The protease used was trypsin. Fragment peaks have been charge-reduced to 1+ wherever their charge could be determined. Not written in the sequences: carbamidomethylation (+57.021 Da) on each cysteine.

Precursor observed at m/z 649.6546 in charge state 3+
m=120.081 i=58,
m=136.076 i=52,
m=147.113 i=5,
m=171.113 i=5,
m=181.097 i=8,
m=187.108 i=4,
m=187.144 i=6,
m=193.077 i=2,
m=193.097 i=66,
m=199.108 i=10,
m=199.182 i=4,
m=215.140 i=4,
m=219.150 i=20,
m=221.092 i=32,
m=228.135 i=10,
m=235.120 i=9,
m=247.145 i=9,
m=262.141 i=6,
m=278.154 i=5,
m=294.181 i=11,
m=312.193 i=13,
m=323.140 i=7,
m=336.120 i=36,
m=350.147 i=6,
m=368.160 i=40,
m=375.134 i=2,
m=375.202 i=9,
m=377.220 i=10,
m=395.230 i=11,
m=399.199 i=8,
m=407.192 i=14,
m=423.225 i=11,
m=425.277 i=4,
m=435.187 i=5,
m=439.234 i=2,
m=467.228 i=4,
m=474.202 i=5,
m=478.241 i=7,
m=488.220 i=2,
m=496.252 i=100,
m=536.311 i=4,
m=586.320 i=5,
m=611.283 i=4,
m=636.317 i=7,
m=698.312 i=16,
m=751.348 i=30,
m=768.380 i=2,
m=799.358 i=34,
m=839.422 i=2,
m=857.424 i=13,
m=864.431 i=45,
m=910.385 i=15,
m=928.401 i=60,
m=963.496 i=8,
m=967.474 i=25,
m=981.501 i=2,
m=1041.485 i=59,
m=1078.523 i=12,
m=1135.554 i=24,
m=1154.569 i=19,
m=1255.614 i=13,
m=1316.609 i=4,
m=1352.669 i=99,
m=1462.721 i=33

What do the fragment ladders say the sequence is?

Neutral precursor mass: 1945.942 Da, from m/z 649.6546 at charge 3+.

y ions read from the C-terminal end; the starting point is water plus a proton (19.018):
y1 147.113: +128.095 = K
y2 262.141: +115.028 = D
y3 399.199: +137.058 = H
y4 496.252: +97.053 = P
y5 611.283: +115.031 = D
y6 698.312: +87.029 = S
y7 799.358: +101.046 = T
y8 928.401: +129.043 = E
y9 1041.485: +113.084 = L/I
y10 1154.569: +113.084 = L/I
y11 1255.614: +101.045 = T
y12 1352.669: +97.055 = P
From the last y ion to the whole peptide (MH+): 594.28 = residues left unassigned

b series, reading in from the N-terminus, initial value a proton (1.007):
b2 221.092: +220.085 = a gap (could be G + Y, in either order)
b3 368.160: +147.068 = F
b4 467.228: +99.068 = V

Across the two ladders, b 467.228 to the complement of y 1352.669: 128.06 = Q

These singly charged ions give only part of the sequence: {220.085}FVQPTLLETSDPHDK. I and L are not distinguished.

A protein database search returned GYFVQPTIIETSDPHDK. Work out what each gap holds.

220.085: GY, 220.085 by calculation
The peptide's calculated mass is 1945.942 Da.

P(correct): 0.99
Ion assignments: 147.113 (y1); 262.141 (y2); 399.199 (y3); 496.252 (y4); 611.283 (y5); 698.312 (y6); 799.358 (y7); 928.401 (y8); 1041.485 (y9); 1154.569 (y10); 1255.614 (y11); 1352.669 (y12); 221.092 (b2); 368.160 (b3); 467.228 (b4); 478.241 (y4-H2O); 910.385 (y8-H2O); 1462.721 (y13-H2O); 350.147 (b3-H2O); 193.097 (a2); 439.234 (a4); 171.113 (int(PT-CO)); 181.097 (int(PT-H2O)); 187.144 (int(TI-CO)); 199.108 (int(PT)); 215.140 (int(TI)); 219.150 (int(FV-CO)); 228.135 (int(VQ)); 235.120 (int(PH)); 247.145 (int(FV)); 294.181 (int(PTI-H2O)); 312.193 (int(PTI)); 375.202 (int(FVQ)); 425.277 (int(PTII)); 120.081 (imm. F); 136.076 (imm. Y)